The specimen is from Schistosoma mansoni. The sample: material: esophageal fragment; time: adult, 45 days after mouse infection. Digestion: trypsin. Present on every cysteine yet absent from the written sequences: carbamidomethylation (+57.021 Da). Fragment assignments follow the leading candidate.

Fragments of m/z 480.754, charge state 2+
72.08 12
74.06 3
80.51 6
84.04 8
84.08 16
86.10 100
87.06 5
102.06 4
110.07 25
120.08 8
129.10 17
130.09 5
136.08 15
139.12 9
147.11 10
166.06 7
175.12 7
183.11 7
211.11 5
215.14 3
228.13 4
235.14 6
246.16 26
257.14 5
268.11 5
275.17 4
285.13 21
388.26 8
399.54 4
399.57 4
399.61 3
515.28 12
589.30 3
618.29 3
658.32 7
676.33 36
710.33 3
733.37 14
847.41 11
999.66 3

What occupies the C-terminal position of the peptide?
That is lysine (K).

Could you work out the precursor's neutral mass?
Take the m/z, subtract 1.00728, multiply what remains by 2, and you get 959.493 Da.

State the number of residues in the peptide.
It has 8 residues.

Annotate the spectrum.
147.11 → y1+
275.17 → y2+
388.26 → y3+
733.37 → y6+
847.41 → y7+
228.13 → b2+
129.10 → y1-H2O+
130.09 → y1-NH3+
211.11 → b2-NH3+
74.06 → immonium T
84.04 → immonium E-H2O
84.08 → immonium K-NH3
86.10 → immonium L/I
87.06 → immonium N
102.06 → immonium E

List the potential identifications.
LNDTELQK
Conf.: 0.99
Next best: none in contention

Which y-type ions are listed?
y1, y2, y3, y6 and y7.

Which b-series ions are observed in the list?
b2.